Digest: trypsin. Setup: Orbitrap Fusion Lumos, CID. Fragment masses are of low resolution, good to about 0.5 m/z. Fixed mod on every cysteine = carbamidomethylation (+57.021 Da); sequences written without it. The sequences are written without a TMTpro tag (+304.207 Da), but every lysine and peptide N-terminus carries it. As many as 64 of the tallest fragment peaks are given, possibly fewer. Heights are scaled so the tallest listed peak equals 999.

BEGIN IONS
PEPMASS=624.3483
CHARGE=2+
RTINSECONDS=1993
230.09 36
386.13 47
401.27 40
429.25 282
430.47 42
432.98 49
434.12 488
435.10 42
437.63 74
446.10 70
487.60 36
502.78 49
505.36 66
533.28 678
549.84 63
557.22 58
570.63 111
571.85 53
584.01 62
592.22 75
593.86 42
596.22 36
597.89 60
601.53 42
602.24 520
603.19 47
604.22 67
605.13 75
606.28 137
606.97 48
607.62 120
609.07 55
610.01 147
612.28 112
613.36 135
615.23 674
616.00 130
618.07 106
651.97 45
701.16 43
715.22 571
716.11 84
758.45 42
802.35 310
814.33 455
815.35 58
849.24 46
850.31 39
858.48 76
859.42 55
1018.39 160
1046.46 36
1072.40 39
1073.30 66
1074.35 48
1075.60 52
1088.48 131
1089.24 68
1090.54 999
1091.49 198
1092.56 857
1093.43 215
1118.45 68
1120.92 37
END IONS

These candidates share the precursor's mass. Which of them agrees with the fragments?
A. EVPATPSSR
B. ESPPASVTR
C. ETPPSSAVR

Chosen: A (EVPATPSSR). A count of matched b and y ions gives 9 for A, 6 for B and 4 for C.

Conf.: near certain, 98%
Peak annotations:
b2 533.28
prec-H2O++ 615.23
y7 715.22
a3 602.24
b1 434.12
y8 814.33
b5 802.35
b3-H2O 612.28
y6 618.07
y7 13C 716.11
y4 446.10
a2 505.36
y8 13C 815.35
b4 701.16
b1 13C 435.10